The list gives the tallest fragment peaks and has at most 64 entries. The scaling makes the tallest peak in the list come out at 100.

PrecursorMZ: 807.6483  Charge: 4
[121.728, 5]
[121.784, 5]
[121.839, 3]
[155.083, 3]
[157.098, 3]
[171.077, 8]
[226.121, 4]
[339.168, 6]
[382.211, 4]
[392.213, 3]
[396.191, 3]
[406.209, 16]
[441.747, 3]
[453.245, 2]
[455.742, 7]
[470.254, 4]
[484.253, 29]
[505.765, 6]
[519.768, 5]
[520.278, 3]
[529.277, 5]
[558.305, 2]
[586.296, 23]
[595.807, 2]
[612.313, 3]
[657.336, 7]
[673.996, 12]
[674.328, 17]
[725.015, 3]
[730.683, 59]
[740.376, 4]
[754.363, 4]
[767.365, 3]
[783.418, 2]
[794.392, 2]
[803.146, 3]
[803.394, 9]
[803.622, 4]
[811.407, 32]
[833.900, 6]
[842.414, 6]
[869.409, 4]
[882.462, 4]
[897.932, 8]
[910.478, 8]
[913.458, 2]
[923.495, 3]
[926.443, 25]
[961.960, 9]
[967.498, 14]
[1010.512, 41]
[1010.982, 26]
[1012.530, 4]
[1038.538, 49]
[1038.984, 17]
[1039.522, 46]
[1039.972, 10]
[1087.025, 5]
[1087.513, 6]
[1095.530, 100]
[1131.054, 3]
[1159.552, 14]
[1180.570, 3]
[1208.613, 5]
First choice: DGSRGIPGAVGAP(+15.99)GPAGGAGERGEAGPAGQAGPP(+15.99)GSR (moderate)
Peak assignments:
[121.728, 5] "n/a"
[121.784, 5] "n/a"
[121.839, 3] "n/a"
[155.083, 3] "internal PG"
[157.098, 3] "internal VG"
[171.077, 8] "internal P(+15.99)G"
[226.121, 4] "internal PGA"
[339.168, 6] "internal AP(+15.99)GP"
[382.211, 4] "internal PGAVG"
[392.213, 3] "n/a"
[396.191, 3] "internal P(+15.99)GPAG"
[406.209, 16] "b9(2+)"
[441.747, 3] "n/a"
[453.245, 2] "internal PGAVGA"
[455.742, 7] "b10(2+)"
[470.254, 4] "n/a"
[484.253, 29] "b11(2+)"
[505.765, 6] "n/a"
[519.768, 5] "b12(2+)"
[520.278, 3] "n/a"
[529.277, 5] "y5"
[558.305, 2] "a6"
[586.296, 23] "b6"
[595.807, 2] "b14-H2O(2+)"
[612.313, 3] "n/a"
[657.336, 7] "y7"
[673.996, 12] "y23(3+)"
[674.328, 17] "y23(3+) 13C"
[725.015, 3] "n/a"
[730.683, 59] "y25(3+)"
[740.376, 4] "b8"
[754.363, 4] "y26(3+)"
[767.365, 3] "n/a"
[783.418, 2] "a9"
[794.392, 2] "b9-NH3"
[803.146, 3] "prec-H2O(4+)"
[803.394, 9] "prec-NH3(4+)"
[803.622, 4] "n/a"
[811.407, 32] "b9"
[833.900, 6] "y18(2+)"
[842.414, 6] "y9"
[869.409, 4] "y19(2+)"
[882.462, 4] "n/a"
[897.932, 8] "y20(2+)"
[910.478, 8] "b10"
[913.458, 2] "y10"
[923.495, 3] "n/a"
[926.443, 25] "y21(2+)"
[961.960, 9] "y22(2+)"
[967.498, 14] "b11"
[1010.512, 41] "y11"
[1010.982, 26] "n/a"
[1012.530, 4] "n/a"
[1038.538, 49] "b12"
[1038.984, 17] "y24(2+)"
[1039.522, 46] "n/a"
[1039.972, 10] "n/a"
[1087.025, 5] "y25-NH3(2+)"
[1087.513, 6] "n/a"
[1095.530, 100] "y25(2+)"
[1131.054, 3] "y26(2+)"
[1159.552, 14] "y27(2+)"
[1180.570, 3] "n/a"
[1208.613, 5] "b14"

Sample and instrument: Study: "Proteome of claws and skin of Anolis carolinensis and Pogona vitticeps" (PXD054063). Species in the dataset: Anolis carolinensis and Pogona vitticeps. The study tests whether genes linked to claws (hair keratin homologs and epidermal differentiation complex genes EDYM1 and EDCCs) are expressed as proteins in lizard claws. Claws or claw-bearing toes and skin of the green anole and bearded dragon were compared by shotgun proteomics. The sample: material: back skin. For digestion, trypsin was used. Spectra from Orbitrap Exploris 480, fragmentation method HCD.